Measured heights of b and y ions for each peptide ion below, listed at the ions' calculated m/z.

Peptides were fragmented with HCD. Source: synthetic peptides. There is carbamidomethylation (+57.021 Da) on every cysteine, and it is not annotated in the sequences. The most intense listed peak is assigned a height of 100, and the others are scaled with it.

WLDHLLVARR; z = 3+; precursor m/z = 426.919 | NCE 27
    175.119; 11 y1
    300.171; 4 b2
    307.708; 4 y5^2
    364.250; 6 y6^2
    402.257; 4 y3
    432.780; 54 y7^2
    490.293; 100 y8^2
    501.326; 3 y4
    546.835; 81 y9^2
    614.410; 4 y5

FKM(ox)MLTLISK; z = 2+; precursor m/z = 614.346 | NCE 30
    147.113; 45 y1
    234.145; 73 y2
    276.171; 88 b2
    347.229; 11 y3
    423.206; 14 b3
    460.313; 7 y4
    540.811; 51 y9^2
    554.247; 6 b4
    561.361; 14 y5
    667.331; 8 b5
    674.445; 22 y6
    768.378; 5 b6
    805.485; 55 y7
    881.462; 15 b7
    952.521; 100 y8
    994.546; 12 b8

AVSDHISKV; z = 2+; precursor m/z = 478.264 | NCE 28
    118.086; 7 y1
    171.113; 46 b2
    246.181; 8 y2
    258.145; 4 b3
    292.182; 4 y5^2
    333.213; 12 y3
    349.695; 3 y6^2
    373.172; 2 b4
    393.211; 42 y7^2
    419.725; 6 b8^2
    442.745; 22 y8^2
    446.297; 9 y4
    510.231; 12 b5
    583.356; 17 y5
    623.315; 14 b6
    698.383; 9 y6
    710.347; 15 b7
    785.415; 100 y7
    838.442; 8 b8
    884.484; 4 y8